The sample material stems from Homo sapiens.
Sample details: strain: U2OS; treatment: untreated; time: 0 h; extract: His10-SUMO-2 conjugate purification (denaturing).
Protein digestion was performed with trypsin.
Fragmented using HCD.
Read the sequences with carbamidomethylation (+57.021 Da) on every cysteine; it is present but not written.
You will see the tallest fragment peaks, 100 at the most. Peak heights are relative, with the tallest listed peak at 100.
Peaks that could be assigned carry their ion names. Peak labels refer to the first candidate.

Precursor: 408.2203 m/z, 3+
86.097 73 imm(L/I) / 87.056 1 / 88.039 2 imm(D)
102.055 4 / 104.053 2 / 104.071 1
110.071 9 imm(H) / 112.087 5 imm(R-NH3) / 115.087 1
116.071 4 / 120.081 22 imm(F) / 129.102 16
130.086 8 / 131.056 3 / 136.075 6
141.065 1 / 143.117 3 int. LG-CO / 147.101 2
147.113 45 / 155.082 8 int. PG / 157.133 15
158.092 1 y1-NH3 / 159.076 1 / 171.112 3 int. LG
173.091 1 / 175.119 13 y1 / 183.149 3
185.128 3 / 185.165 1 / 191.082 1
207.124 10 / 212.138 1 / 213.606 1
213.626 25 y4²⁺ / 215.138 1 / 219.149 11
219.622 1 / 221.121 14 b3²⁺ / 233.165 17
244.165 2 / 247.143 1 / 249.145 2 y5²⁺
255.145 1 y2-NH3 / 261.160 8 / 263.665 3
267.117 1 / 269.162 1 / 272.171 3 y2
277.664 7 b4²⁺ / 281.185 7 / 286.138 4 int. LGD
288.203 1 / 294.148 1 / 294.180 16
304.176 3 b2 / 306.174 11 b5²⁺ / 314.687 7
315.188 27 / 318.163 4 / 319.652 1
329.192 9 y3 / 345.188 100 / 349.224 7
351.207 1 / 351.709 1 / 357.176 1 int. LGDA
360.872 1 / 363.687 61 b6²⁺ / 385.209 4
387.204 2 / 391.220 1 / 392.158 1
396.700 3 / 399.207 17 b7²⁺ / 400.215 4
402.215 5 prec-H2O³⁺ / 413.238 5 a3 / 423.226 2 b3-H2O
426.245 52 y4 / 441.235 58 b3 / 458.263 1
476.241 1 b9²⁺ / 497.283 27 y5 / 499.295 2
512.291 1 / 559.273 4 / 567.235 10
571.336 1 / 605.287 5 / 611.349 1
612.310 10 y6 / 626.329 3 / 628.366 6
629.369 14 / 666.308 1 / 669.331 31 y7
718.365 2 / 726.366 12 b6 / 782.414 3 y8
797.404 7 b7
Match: RFHLGDAPGPR
Probability: 99%
Modified residues: none | Calculated monoisotopic mass: 1221.6367 Da | Matched intensity: 55% | From protein: Zinc finger protein 444 (ZNF444, Q8N0Y2) | Organism: Homo sapiens | Precursor neutral mass: 1221.639 Da | Stretches of unproven order: R1-F2